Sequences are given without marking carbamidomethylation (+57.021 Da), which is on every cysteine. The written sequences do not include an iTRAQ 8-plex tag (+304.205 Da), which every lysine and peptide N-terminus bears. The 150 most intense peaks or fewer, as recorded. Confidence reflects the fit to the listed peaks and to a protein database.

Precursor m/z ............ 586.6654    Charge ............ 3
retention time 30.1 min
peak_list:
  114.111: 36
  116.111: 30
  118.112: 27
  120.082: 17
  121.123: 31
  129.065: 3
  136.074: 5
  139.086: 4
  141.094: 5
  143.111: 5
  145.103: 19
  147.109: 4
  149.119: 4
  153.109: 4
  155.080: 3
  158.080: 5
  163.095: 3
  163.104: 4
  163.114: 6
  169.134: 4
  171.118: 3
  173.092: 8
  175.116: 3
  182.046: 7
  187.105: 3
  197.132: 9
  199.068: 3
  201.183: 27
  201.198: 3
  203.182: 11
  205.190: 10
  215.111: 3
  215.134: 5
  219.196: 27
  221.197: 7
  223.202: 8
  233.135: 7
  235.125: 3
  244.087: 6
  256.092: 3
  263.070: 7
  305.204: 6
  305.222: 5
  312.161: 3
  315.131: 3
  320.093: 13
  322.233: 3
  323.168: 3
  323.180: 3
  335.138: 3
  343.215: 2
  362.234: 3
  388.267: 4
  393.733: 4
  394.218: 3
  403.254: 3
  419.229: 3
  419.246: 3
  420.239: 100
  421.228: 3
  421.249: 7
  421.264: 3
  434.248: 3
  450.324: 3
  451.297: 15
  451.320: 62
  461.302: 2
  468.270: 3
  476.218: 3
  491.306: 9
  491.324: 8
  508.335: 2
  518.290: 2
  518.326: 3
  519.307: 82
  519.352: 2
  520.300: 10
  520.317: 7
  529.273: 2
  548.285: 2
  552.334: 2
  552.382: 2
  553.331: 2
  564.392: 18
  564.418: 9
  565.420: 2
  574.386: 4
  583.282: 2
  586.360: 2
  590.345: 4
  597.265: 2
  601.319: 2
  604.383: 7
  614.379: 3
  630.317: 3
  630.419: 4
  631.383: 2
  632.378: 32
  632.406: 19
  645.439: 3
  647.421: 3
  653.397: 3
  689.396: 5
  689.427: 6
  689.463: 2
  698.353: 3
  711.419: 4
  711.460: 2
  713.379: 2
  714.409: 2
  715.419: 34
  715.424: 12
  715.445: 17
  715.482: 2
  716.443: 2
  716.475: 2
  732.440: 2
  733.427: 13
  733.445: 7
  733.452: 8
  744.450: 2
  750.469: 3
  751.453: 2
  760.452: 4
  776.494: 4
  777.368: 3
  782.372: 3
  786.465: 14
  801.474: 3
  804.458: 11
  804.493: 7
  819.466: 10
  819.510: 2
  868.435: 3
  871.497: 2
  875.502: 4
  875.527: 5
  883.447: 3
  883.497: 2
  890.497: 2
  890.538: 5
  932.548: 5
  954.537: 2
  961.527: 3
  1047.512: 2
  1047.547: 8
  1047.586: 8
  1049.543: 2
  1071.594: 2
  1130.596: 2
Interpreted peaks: 114.111 (reporter) | 116.111 (reporter) | 118.112 (reporter) | 315.131 (int. AAGD) | 320.093 (int. GDM[Oxidation]) | 420.239 (b1) | 451.320 (y1) | 491.306 (a2) | 519.307 (b2) | 564.392 (y2) | 614.379 (b3-H2O) | 715.424 (b4-H2O) | 733.445 (b4) | 786.465 (b5-H2O) | 804.493 (b5) | 875.502 (b6) | 883.497 (y5) | 932.548 (b7) | 954.537 (y6) | 1047.547 (b8) | 1130.596 (b9-CH4SO)
Best match: DVITAAGDM[Oxidation]LK
P(correct): 99%
Mods: oxidation on M9 | Chemical formula: C62[13C]14H132N18[15N]2O24S | Explained intensity: 38% | Bond coverage: 9 of 10 | Organism: Felis catus | Observed mass: 1756.974 Da | Order not shown by the fragments: I3-T4

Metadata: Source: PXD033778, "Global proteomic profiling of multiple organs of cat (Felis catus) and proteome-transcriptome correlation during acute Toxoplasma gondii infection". Origin (species): Felis catus. Conditions of this sample: time: 7 days post-infection. Digestion: trypsin. The peptides were measured on TripleTOF 5600.